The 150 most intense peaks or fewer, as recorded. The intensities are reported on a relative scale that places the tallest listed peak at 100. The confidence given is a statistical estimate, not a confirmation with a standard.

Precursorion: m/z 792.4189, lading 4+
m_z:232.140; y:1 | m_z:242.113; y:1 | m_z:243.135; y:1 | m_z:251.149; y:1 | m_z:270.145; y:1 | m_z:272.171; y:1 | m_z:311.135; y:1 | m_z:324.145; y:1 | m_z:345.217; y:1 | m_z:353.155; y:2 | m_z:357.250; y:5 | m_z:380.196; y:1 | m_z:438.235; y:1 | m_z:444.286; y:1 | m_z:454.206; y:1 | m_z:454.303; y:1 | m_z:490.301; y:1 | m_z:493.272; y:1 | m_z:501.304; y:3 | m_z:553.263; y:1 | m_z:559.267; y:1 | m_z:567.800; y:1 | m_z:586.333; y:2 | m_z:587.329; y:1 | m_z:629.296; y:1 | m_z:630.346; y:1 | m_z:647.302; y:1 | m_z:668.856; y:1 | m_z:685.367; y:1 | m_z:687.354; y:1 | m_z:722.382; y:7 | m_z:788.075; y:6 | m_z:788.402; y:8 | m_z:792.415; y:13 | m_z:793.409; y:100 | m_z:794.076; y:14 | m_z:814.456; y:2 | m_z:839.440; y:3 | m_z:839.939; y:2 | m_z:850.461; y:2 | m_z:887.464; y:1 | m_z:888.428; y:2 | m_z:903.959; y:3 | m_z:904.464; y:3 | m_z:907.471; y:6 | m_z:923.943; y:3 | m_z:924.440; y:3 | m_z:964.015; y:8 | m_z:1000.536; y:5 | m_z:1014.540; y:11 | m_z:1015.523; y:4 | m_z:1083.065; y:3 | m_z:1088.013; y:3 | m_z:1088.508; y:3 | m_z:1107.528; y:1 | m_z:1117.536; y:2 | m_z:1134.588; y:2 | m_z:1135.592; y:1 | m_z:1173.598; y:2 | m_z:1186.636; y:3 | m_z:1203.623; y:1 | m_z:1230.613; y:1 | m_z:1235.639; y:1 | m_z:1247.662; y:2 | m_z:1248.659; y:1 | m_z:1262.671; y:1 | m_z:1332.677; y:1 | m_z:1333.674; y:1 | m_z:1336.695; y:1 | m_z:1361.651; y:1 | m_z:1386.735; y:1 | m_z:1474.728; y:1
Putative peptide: KFITPESTVMLLEAQAATGGIIDPHRNEK (90%)
PTMs: none | Error: -0.9 ppm | Intensity explained: 20% | Protein match: Desmoplakin (Dsp, E9Q557) | Protein positions: 2050-2078 | Neutral mass: 3165.646 Da | Order not shown by the fragments: K1-T4, P5-M10, A14-A17, G19-K29
Marked peaks:
- precursor 4+, 792.415
- b20-H2O 2+, 1014.540
- b17-NH3 2+, 907.471
- y16 2+, 839.440
- y17 2+ isotope, 904.464
- y17 2+, 903.959
- b10, 1134.588
- y16 2+ isotope, 839.939
- b11, 1247.662
- y22-H2O 2+, 1173.598
- b10 isotope, 1135.592
- b8-NH3, 887.464
- b11 isotope, 1248.659
- y12 2+, 668.856
- b4, 490.301
- y11, 1235.639
- b9-H2O 2+, 493.272
- b10 2+, 567.800
- y12, 1336.695

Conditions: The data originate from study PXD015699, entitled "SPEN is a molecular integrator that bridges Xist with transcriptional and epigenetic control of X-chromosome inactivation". organism=Mus musculus. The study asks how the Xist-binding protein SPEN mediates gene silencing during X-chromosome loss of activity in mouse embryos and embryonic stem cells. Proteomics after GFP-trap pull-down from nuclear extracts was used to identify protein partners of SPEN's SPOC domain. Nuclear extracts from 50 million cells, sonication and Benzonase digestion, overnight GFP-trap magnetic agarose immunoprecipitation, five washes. The sample: material: nuclear extract; extract: GFP-trap immunoprecipitate. Cleaved with trypsin. Tandem mass spectra were obtained on Q Exactive HF-X by means of HCD fragmentation.